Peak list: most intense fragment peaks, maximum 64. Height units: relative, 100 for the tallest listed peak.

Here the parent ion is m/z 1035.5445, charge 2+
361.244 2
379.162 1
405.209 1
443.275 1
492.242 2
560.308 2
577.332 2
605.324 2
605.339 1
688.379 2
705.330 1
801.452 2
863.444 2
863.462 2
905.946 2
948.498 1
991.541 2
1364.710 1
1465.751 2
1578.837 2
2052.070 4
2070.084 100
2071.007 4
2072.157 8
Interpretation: SGAYLLTLEMKDGTTQTIK
Confidence: near certain
Calculated mass: 2069.0715 Da; Matched intensity: 82%; Cleavages seen: 9 of 18; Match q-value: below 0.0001; Order not fixed by the main ion series: S1-Y4, L8-E9, D12-Q16, I18-K19
Peaks accounted for: y3 (361.244), y8 (863.444), y9 (991.541), y12 (1364.710), y13 (1465.751), y14 (1578.837), b4 (379.162), b5 (492.242), b6 (605.324), b9 (948.498), b17(2+) (905.946), b8-H2O (801.452), a6 (577.332), precursor (2070.084)

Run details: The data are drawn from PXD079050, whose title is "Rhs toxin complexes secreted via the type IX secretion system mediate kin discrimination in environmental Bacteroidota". This one is from Chryseobacterium nematophagum. Proteolytic enzyme: trypsin. MS/MS acquired on timsTOF HT.